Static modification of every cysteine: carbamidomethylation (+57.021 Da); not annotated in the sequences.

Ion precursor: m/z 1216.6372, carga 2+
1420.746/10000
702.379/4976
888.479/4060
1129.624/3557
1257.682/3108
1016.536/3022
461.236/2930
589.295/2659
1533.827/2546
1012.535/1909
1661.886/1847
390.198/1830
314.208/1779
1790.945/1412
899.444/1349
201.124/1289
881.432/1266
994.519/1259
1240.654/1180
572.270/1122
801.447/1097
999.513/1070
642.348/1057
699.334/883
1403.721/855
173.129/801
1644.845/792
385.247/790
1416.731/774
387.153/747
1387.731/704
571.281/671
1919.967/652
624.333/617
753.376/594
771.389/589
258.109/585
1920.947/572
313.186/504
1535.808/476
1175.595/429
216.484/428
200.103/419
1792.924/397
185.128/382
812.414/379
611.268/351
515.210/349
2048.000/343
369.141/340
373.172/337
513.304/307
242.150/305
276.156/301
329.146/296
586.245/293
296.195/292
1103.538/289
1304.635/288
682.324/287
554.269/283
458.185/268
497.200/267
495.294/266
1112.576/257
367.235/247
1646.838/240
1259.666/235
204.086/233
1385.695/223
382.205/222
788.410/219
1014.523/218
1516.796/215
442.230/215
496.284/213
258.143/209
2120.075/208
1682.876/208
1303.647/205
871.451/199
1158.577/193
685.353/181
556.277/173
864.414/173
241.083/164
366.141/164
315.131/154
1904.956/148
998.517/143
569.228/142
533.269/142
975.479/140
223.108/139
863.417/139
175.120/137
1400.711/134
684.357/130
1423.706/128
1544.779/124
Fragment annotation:
173.129,a2
185.128,internal-LA
200.103,internal-AQ
201.124,b2
242.150,internal-QI
258.109,internal-QE
258.143,y2-H2O
276.156,y2
296.195,b3-H2O
313.186,internal-LAQ
314.208,b3
315.131,internal-ANE
329.146,internal-AQE
367.235,b4-H2O
369.141,internal-QEE-H2O
373.172,y3-NH3
385.247,b4
387.153,internal-QEE
390.198,y3
442.230,internal-LAQE
458.185,internal-AQEE
461.236,y4
495.294,b5-H2O
513.304,b5
515.210,internal-QEEQ
533.269,internal-QIYQ
571.281,y5-H2O
572.270,y5-NH3
589.295,y5
624.333,b6-H2O
642.348,b6
685.353,y6-NH3
702.379,y6
753.376,b7-H2O
771.389,b7
801.447,y7
871.451,y8-NH3
881.432,b8-H2O
888.479,y8
899.444,b8
994.519,b9-H2O
999.513,y9-NH3
1012.535,b9
1016.536,y9
1129.624,y10
1158.577,b10-NH3
1175.595,b10
1240.654,y11-NH3
1257.682,y11
1303.647,b11
1403.721,y12-NH3
1416.731,b12
1420.746,y12
1516.796,y13-NH3
1533.827,y13
1661.886,y14
1790.945,y15
1919.967,y16
Leading candidate: SILAQEEQIYQLQSVLQANEK
Certainty: 99%
Elemental formula: C106H174N28O37
Protein match: Fgg protein (fgg, Q7ZVG7)
Residues: 119-139
Organism: Danio rerio
Neutral mass: 2431.260 Da

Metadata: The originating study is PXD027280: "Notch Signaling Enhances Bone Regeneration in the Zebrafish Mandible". Material from Danio rerio was analysed. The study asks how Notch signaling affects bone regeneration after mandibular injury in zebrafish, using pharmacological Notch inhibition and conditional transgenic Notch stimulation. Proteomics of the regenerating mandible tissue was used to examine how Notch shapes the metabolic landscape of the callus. Recorded for this sample: material: regenerating mandible tissue. Digestion protease: trypsin. The measurements were made on Q Exactive HF. Processing: isotope clusters collapsed and converted to charge 1; other peaks left as measured.